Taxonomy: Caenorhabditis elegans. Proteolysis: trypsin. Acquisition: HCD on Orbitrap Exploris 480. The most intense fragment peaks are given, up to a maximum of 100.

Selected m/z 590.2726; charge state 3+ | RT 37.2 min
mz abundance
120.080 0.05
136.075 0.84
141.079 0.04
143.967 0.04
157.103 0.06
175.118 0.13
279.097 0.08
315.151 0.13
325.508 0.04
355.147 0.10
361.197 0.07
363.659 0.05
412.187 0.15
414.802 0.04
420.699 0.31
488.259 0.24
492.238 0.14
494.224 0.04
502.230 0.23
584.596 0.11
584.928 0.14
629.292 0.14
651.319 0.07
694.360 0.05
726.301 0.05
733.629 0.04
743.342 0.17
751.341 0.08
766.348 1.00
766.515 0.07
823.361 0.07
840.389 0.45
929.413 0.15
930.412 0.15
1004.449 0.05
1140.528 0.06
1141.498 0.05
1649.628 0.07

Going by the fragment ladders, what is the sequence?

The precursor ion at m/z 590.2726 carries charge 3+, so its neutral mass is 1767.796 Da.

y series, C-terminal end first, starting from the mass of water plus a proton (19.018):
y1 175.118: +156.100 = R
y2 361.197: +186.079 = W
y3 492.238: +131.041 = M
y4 629.292: +137.054 = H
y5 743.342: +114.050 = N
y6 840.389: +97.047 = P
Subtract the last y ion from the whole peptide (MH+): 928.41 = a gap of unknown composition

b ions read from the N-terminal end; the starting point is a proton (1.007):
b? 488.259: +487.252 = a gap of unknown composition
b? 651.319: +163.060 = Y
b? 766.348: +115.029 = D
b? 929.413: +163.065 = Y

Reading, N- to C-terminus: [487.252]YDYPNHMWR (unresolved stretches are given as masses).

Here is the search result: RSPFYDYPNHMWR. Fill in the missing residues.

RSPF weighs 487.254, for the gap of 487.252.
The peptide's calculated mass is 1767.794 Da.

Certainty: very strong
Peaks accounted for:
766.348 b6
136.075 imm(Y)
840.389 y6
420.699 y6++
488.259 b4
502.230 y7++
743.342 y5
412.187 y6-NH3++
929.413 b7
930.412 b7 isotope
629.292 y4
492.238 y3
584.928 precursor-NH3+++ isotope
315.151 y4++
175.118 y1
584.596 precursor-NH3+++
279.097 internal-YD
651.319 b5
361.197 y2
823.361 y6-NH3
363.659 y5-NH3++
120.080 imm(F)